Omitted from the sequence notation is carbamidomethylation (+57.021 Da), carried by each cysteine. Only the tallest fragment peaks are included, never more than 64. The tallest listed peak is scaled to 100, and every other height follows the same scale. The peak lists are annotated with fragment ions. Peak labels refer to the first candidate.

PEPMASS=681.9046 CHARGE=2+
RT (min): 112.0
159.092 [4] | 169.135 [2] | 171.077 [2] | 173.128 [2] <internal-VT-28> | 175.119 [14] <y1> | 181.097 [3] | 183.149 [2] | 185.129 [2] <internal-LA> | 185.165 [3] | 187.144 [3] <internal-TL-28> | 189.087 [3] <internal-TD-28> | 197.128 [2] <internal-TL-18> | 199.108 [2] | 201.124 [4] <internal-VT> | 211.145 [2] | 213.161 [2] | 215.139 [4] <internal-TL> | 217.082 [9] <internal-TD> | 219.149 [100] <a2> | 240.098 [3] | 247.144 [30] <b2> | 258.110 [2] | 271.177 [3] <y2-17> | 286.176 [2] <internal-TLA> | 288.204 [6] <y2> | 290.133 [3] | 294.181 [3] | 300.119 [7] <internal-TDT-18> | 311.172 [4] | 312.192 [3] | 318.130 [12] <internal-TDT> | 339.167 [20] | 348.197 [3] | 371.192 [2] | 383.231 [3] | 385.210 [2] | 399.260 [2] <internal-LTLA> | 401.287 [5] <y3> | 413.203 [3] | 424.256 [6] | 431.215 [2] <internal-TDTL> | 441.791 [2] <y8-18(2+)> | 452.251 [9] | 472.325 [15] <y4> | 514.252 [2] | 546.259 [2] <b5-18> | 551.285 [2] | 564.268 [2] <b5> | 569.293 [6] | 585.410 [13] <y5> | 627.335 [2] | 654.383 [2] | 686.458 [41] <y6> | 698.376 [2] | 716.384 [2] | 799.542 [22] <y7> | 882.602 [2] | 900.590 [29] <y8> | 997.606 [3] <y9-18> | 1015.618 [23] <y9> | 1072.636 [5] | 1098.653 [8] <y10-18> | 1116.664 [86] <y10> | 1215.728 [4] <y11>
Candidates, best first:
- FVTDTLTLAILR	99%
Elemental formula: C63H107N15O18
Theoretical neutral mass: 1361.7919 Da
Precursor mass error: +2.0 ppm
Matched intensity: 81%
Cleavages seen: 11 of 11
Organism: Bombyx mori
Precursor neutral mass: 1361.795 Da

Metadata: The sample analysed here came from Bombyx mori. Experimental condition: material: whole animal; time: egg, freshly laid (white); stage: egg. The enzyme used for digestion was trypsin. Instrument: Orbitrap Exploris 480, HCD.